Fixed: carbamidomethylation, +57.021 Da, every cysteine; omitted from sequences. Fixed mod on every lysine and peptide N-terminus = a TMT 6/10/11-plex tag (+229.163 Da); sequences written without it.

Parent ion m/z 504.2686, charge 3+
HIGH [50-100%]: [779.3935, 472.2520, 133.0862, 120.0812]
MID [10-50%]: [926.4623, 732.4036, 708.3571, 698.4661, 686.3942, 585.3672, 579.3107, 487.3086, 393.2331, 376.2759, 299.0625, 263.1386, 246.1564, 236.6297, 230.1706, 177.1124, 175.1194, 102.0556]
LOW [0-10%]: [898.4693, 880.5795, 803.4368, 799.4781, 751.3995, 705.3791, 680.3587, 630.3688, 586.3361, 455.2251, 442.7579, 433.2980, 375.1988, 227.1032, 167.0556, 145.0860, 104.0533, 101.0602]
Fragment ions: 102.0556 [E immonium], 120.0812 [F immonium], 175.1194 [y(1)], 227.1032 [int. PE], 230.1706 [cleaved tag], 236.6297 [y(4)²⁺], 246.1564 [y(2)], 375.1988 [y(3)], 393.2331 [b(1)], 455.2251 [y(4)-NH3], 472.2520 [y(4)], 579.3107 [b(2)], 680.3587 [a(3)], 708.3571 [b(3)], 732.4036 [y(6)], 751.3995 [a(4)], 779.3935 [b(4)], 803.4368 [y(7)], 898.4693 [a(5)], 926.4623 [b(5)]
Putative peptide: YWEAFLPEAR
How sure: near certain
Mods: only the fixed ones; Molecular formula: C70[13C]4H104N15[15N]O18; Backbone bonds with an ion: 9 of 9; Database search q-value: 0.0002; Source protein: Sorting nexin-1 (Snx1, Q99N27); Residues: 510-519; Species: Rattus norvegicus; Observed mass: 1509.784 Da; Order not shown by the fragments: none

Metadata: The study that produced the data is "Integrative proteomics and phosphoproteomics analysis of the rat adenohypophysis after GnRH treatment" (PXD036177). The sample analysed here came from Rattus norvegicus. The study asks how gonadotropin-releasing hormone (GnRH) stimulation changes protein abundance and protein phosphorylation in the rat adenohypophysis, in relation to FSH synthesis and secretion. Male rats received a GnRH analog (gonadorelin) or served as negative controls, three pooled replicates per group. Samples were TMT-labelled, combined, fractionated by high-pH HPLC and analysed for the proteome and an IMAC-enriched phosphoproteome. Proteolysis was carried out with trypsin. Instrument used: Q Exactive HF. Fragmentation used: HCD.